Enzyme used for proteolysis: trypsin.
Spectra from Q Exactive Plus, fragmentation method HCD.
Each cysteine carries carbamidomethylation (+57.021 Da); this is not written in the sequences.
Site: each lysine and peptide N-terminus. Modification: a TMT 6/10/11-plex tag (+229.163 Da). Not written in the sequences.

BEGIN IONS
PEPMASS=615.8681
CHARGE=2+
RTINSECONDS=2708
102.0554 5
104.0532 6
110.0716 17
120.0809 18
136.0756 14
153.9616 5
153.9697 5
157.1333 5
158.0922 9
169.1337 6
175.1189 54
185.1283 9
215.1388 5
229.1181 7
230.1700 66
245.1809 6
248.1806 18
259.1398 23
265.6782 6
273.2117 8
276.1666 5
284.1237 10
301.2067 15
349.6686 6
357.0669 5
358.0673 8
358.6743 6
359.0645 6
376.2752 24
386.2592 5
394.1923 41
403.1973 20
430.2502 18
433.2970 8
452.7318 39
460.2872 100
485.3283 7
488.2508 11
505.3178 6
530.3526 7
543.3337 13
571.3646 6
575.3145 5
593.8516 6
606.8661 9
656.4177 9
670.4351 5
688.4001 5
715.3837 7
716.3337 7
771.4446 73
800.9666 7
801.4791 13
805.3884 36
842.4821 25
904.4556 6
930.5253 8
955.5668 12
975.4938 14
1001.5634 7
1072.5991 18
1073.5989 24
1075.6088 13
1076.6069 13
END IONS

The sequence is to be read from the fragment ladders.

The uncharged mass of the precursor at m/z 615.8681 (2+) is 1229.722 Da.

Take water plus a proton (19.018) as the start and read the y series from the C-terminus:
y1 175.1189: +156.1011 = R
y2 276.1666: +101.0477 = T
y4 460.2872: +184.1206 = a gap that fits A + L/I (order open)
y5 575.3145: +115.0273 = D
y6 688.4001: +113.0856 = L/I
y7 801.4791: +113.0790 = L/I
y8 930.5253: +129.0462 = E
Mass difference, last y ion to MH+: 300.20 = A with the terminal +229.16

b-ion ladder, read starting at the N-terminus, from a single proton (1.007):
b1 301.2067: +300.1994 = A with the terminal +229.16
b2 430.2502: +129.0435 = E
b3 543.3337: +113.0835 = L/I
b4 656.4177: +113.0840 = L/I
b5 771.4446: +115.0269 = D
b6 842.4821: +71.0375 = A
b7 955.5668: +113.0847 = L/I
Subtracting water and the last b ion from MH+: 257.15 = a gap that fits R + T (order open)

The matched peptide is AELLDALTR, calculated mass 1229.718 Da. The steps do not tell L from I, so the letters chosen there are not shown by the ladders.

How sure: 99%
Matched peaks: imm E at 102.0554, int AL-CO at 157.1333, y1-NH3 at 158.0922, y1 at 175.1189, int AL at 185.1283, int LT at 215.1388, int LD at 229.1181, cleaved tag at 230.1700, y2-NH3 at 259.1398, a1 at 273.2117, y2 at 276.1666, b1 at 301.2067, b2 at 430.2502, y4 at 460.2872, b3 at 543.3337, y5 at 575.3145, parent-H2O^2 at 606.8661, b4 at 656.4177, y6 at 688.4001, b5 at 771.4446, y7 at 801.4791, b6 at 842.4821, y8 at 930.5253, b7 at 955.5668